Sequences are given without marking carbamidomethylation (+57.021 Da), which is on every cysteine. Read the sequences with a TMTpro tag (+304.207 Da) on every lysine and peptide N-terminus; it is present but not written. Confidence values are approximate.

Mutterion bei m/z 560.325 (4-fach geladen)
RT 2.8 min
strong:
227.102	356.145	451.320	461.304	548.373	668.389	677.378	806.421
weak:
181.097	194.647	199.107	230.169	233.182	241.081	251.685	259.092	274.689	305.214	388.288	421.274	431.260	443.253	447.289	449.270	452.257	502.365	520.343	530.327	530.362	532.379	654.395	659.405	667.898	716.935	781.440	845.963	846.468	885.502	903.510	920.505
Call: GSVEEPKPEEPK (0.99)
PTMs: only the fixed ones; Explained intensity: 80%; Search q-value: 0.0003; Protein match: A-kinase anchor protein 12 (AKAP12, Q02952); Protein's organism: Homo sapiens; Precursor neutral mass: 2237.271 Da
Matched peaks:
  199.107 internal-EP-CO
  227.102 internal-EP
  241.081 internal-EE-H2O
  259.092 internal-EE
  274.689 y2²⁺
  305.214 tag ion
  356.145 internal-EEP
  421.274 a2
  431.260 b2-H2O
  443.253 y5-H2O²⁺
  449.270 b2
  451.320 y1
  452.257 y5²⁺
  520.343 a3
  530.327 b3-H2O
  530.362 y2-H2O
  548.373 y2
  659.405 y3-H2O
  668.389 b7²⁺
  677.378 b4
  716.935 y7²⁺
  781.440 b9²⁺
  806.421 b5
  845.963 b10²⁺
  846.468 b10²⁺ iso1
  885.502 y5-H2O
  903.510 y5

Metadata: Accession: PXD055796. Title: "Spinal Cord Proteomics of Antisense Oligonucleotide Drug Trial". Biological source: Homo sapiens. Proteins were proteolysed with trypsin. Spectra from Orbitrap Astral, fragmentation method HCD.